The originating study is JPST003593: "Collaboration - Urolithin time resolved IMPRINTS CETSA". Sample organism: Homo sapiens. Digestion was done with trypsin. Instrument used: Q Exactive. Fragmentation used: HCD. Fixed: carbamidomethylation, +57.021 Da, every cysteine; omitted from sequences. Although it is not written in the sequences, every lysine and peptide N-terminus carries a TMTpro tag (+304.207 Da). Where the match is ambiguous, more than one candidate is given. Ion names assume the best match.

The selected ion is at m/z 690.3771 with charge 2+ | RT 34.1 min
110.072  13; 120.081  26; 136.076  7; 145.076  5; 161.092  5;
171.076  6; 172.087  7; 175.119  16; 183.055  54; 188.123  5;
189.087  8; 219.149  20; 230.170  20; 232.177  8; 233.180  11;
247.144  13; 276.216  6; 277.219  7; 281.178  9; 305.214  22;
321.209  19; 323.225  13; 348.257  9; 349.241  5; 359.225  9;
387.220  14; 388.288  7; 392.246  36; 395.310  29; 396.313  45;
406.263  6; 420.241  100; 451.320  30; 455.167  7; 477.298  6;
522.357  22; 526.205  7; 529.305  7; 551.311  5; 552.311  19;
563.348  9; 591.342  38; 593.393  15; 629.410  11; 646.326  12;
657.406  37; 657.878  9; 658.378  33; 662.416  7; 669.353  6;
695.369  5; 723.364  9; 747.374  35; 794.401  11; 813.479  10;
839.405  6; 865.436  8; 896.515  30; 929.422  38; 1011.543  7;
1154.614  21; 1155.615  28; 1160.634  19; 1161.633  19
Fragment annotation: 451.320 y1, 522.357 y2, 593.393 y3, 813.479 y5, 420.241 b1, 896.515 y6-CH4SO, 723.364 b4-CH4SO, 794.401 b5-CH4SO, 865.436 b6-CH4SO, 392.246 a1, 658.378 parent-CH4SO²⁺, 136.076 Y immonium, 305.214 intact tag
Proposed sequence: N[+0.9840]M[+15.9949]GYAAK - confident
Formula: C48[13C]14H100N10[15N]4O18S
Monoisotopic mass: 1378.7412 Da
Error: -1.1 ppm
Share of listed intensity explained: 31%
Bonds covered: 5 of 6
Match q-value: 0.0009
Species: Homo sapiens
Neutral mass: 1378.740 Da
Order not shown by the fragments: G3-Y4